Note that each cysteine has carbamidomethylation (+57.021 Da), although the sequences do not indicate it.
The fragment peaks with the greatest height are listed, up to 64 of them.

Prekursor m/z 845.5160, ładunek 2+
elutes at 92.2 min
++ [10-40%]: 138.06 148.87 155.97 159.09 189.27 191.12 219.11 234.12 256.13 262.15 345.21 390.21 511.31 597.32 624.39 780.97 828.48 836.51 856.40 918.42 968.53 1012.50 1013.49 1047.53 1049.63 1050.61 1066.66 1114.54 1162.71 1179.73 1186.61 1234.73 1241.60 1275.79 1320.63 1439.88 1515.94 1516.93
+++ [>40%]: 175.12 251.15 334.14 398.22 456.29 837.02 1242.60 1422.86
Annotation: b3 = 398.22; b2 = 251.15; parent-NH3²⁺ = 837.02; y1 = 175.12; y4 = 456.29; y13-NH3 = 1422.86; b4 = 511.31; y11-NH3 = 1162.71; y10-NH3 = 1049.63; y12-NH3 = 1275.79; y13 = 1439.88; b14 isotope = 1516.93; b11 = 1234.73; b14 = 1515.94; parent-H2O²⁺ = 836.51; b5 = 624.39; y11 = 1179.73; y10 = 1066.66
ID: LHFIIGNGILRPALR
Conf.: 90%
Modifications: none
Molecular formula: C79H132N24O17
Theoretical neutral mass: 1689.0202 Da
Error: -1.6 ppm
Matched intensity: 53%
Bonds covered: 6 of 14
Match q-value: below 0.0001
From protein: Unconventional myosin-VIIa (MYO7A, Q13402)
Location: 1154-1168
Taxon: Homo sapiens
Precursor neutral mass: 1689.017 Da
Residues whose order the peaks leave open: L1-H2, G6-R11, P12-L14

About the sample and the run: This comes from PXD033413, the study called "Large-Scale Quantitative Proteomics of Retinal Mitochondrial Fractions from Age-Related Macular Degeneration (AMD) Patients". Sample source (organism): Homo sapiens. Sample conditions: material: retinal pigment epithelium, organelle-enriched fraction; clinical group: early AMD (Minnesota Grading System stage 2). Proteins were proteolysed with trypsin. MS used: Orbitrap Fusion Lumos.